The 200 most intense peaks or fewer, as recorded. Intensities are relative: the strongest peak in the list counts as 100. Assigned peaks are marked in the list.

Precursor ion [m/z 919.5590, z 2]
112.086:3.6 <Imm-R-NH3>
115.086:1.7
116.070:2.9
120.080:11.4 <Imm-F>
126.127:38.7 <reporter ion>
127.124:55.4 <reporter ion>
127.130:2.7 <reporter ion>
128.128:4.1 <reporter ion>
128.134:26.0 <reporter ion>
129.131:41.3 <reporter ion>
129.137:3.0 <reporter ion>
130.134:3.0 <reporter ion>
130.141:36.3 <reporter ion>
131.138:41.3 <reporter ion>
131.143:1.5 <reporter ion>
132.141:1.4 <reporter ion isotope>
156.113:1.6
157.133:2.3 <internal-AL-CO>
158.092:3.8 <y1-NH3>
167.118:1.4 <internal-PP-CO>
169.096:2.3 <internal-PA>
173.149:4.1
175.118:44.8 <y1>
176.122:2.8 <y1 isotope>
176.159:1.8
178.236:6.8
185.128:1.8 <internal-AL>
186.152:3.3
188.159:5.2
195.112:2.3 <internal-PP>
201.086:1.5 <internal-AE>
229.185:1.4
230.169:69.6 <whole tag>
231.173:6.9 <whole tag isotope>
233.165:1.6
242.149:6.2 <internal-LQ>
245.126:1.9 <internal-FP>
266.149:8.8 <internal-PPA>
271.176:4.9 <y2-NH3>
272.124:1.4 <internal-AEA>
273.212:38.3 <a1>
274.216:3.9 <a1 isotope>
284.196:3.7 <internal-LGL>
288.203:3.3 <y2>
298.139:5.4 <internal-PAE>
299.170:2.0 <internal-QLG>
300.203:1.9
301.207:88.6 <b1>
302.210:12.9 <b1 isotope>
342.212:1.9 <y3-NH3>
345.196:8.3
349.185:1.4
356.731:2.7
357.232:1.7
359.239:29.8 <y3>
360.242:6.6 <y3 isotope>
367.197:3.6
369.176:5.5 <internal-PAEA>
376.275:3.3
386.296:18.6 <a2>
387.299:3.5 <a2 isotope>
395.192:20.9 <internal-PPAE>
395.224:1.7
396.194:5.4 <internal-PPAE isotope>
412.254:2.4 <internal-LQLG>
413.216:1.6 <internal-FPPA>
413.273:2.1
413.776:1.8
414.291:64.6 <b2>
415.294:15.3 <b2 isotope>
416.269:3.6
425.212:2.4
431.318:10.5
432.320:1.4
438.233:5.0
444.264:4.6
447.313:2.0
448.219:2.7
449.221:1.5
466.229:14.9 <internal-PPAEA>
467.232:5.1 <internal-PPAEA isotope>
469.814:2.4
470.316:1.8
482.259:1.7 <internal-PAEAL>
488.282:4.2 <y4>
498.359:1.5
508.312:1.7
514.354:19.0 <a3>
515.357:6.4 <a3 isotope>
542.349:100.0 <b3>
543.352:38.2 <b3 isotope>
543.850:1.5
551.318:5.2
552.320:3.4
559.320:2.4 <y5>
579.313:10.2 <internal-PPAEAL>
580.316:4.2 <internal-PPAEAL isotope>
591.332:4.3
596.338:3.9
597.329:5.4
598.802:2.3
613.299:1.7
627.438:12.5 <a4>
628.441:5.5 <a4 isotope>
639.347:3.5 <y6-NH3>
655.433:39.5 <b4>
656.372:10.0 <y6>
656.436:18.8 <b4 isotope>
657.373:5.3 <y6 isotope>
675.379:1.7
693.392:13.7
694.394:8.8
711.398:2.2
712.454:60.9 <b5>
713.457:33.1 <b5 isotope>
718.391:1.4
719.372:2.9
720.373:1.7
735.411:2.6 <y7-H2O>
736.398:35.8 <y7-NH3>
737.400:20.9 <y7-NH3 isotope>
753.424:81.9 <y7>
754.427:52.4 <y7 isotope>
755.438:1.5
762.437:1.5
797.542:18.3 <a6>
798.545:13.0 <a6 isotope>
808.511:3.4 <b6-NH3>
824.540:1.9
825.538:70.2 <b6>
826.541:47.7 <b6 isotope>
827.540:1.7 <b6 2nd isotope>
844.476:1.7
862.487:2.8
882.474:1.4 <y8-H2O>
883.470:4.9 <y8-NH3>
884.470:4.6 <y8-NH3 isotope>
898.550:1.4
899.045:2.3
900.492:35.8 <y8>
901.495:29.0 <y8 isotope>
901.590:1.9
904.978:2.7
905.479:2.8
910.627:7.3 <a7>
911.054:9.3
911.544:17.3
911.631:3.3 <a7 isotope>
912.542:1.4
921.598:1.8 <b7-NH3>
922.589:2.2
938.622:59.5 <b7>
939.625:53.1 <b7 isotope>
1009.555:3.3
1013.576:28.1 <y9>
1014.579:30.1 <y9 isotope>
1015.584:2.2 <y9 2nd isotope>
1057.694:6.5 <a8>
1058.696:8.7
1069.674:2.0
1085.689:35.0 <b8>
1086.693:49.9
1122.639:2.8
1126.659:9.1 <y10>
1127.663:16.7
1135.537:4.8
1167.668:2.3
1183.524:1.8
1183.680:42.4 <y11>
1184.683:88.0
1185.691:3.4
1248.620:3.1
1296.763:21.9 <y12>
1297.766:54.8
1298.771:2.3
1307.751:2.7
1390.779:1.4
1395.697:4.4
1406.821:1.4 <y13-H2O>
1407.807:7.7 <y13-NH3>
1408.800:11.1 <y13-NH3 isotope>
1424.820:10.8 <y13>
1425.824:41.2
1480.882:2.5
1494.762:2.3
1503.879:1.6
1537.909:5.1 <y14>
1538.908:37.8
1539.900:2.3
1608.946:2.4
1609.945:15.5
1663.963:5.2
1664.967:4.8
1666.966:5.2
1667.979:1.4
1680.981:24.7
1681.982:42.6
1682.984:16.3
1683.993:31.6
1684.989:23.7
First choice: [TMT6plex]-ALQLGLLFPPAEALR
Confidence: near certain, 99%
Other contenders: none in contention
Chemical formula: C84[13C]4H145N20[15N]O21
Monoisotopic mass: 1837.1028 Da
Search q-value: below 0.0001
Organism: Felis catus
Precursor neutral mass: 1837.103 Da
Order taken from the database: none

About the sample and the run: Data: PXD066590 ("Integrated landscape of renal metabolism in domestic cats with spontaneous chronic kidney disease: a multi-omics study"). The sample was prepared from Felis catus. Sample conditions: material: kidney cortex. Protease for the digest: trypsin. The instrument was Orbitrap Fusion Lumos.